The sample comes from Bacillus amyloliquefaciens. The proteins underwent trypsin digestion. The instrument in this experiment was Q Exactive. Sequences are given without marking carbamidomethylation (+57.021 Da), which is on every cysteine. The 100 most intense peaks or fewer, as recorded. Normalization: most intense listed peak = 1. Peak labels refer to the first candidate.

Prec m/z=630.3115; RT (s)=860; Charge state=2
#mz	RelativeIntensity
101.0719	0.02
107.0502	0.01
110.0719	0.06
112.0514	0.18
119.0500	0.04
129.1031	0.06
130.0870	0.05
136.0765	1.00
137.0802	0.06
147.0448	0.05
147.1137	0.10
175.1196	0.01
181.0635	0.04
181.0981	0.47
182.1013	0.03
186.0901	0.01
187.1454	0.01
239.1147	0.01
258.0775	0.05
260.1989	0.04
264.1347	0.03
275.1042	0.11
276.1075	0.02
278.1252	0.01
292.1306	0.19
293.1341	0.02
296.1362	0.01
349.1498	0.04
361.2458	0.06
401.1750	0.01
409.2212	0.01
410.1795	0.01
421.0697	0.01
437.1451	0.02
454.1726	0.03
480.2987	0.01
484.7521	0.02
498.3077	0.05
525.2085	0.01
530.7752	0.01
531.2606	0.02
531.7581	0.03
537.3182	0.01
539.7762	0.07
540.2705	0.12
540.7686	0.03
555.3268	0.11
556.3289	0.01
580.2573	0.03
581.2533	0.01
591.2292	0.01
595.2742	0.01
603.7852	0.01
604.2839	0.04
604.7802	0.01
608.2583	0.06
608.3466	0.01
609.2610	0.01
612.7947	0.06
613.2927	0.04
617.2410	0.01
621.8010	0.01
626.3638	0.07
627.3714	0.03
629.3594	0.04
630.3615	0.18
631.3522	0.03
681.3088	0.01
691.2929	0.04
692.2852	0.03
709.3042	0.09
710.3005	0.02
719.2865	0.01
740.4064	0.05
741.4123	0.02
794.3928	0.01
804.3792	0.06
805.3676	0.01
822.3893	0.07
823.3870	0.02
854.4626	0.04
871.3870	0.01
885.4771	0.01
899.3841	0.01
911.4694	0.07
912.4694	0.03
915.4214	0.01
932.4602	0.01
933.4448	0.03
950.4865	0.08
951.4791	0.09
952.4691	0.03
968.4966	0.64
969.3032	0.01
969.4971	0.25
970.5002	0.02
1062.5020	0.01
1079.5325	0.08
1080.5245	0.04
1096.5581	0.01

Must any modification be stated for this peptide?
No modifications to list.

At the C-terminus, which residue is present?
It is lysine (K).

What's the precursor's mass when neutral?
In daltons, 1258.608, from (m/z − 1.00728) × 2.

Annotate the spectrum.
ion	m/z
imm. Q	101.0719
imm. H	110.0719
y1-H2O	129.1031
y1-NH3	130.0870
imm. Y	136.0765
imm. Y M+1	137.0802
y1	147.1137
internal QG	186.0901
internal HT	239.1147
y2	260.1989
a2	264.1347
b2-NH3	275.1042
b2-NH3 M+1	276.1075
internal GHT-H2O	278.1252
b2	292.1306
b2 M+1	293.1341
internal GHT	296.1362
b3	349.1498
y3	361.2458
internal GHTI	409.2212
y4-H2O	480.2987
y10²⁺	484.7521
y4	498.3077
y5-H2O	537.3182
y11-H2O²⁺	539.7762
y11-NH3²⁺	540.2705
y11-NH3²⁺ M+1	540.7686
y5	555.3268
y5 M+1	556.3289
y6-H2O	608.3466
b6-NH3	617.2410
parent-NH3²⁺	621.8010
y6	626.3638
y6 M+1	627.3714
y7	740.4064
y7 M+1	741.4123
y8	854.4626
a9	871.3870
b9	899.3841
y9	911.4694
y9 M+1	912.4694
y10-H2O	950.4865
y10-NH3	951.4791
y10	968.4966
y10 M+1	969.4971
y10 M+2	970.5002
y11-NH3	1079.5325
y11	1096.5581

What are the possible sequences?
YQGGNNAGHTIK (confidence 0.99)

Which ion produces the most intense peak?
The identity of the m/z 136.0765 peak is imm. Y: the immonium ion of tyrosine.